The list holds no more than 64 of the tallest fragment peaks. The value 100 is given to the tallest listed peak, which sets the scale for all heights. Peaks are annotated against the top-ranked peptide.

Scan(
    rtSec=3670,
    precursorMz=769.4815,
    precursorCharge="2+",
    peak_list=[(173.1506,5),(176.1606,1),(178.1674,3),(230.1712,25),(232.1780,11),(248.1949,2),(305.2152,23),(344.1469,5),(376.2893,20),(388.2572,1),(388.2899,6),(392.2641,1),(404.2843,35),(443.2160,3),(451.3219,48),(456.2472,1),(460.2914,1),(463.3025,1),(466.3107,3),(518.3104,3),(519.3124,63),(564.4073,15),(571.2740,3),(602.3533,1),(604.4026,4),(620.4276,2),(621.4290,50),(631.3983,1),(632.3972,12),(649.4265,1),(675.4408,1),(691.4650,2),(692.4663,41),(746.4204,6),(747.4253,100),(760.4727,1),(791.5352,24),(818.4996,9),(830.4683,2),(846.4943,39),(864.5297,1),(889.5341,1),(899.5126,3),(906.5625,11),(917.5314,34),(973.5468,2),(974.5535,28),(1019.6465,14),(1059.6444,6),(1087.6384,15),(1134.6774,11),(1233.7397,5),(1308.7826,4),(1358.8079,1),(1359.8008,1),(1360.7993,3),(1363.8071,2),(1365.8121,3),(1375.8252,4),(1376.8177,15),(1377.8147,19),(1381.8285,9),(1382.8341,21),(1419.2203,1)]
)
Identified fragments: 451.3219 = y1; 564.4073 = y2; 621.4290 = y3; 692.4663 = y4; 791.5352 = y5; 906.5625 = y6; 1019.6465 = y7; 1134.6774 = y8; 404.2843 = b1; 519.3124 = b2; 632.3972 = b3; 747.4253 = b4; 846.4943 = b5; 917.5314 = b6; 974.5535 = b7; 1087.6384 = b8; 675.4408 = y4-NH3; 889.5341 = y6-NH3; 899.5126 = b6-H2O; 376.2893 = a1; 604.4026 = a3; 818.4996 = a5; 1059.6444 = a8; 760.4727 = p-H2O++; 344.1469 = internal-DLD; 443.2160 = internal-DLDV; 305.2152 = cleaved tag
Putative peptide: (tmtpro)-VDLDVAGLK(tmtpro) 99%
Formula: C57[13C]14H122N12[15N]4O20; Explained intensity: 78%; Protein: Amine oxidase [copper-containing] 3 (Aoc3, O70423); Precursor neutral mass: 1536.948 Da; Residues the ladder does not order: none

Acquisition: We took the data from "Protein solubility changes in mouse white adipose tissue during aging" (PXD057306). Sample source (organism): Mus musculus. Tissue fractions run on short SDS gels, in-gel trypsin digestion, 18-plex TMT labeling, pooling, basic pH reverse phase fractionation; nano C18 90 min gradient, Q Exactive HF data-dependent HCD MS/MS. Recorded for this sample: run type: fraction series; material: white adipose tissue; fraction: basic pH reverse phase fraction 34. Digest: trypsin. Which instrument and fragmentation? Q Exactive HF and HCD.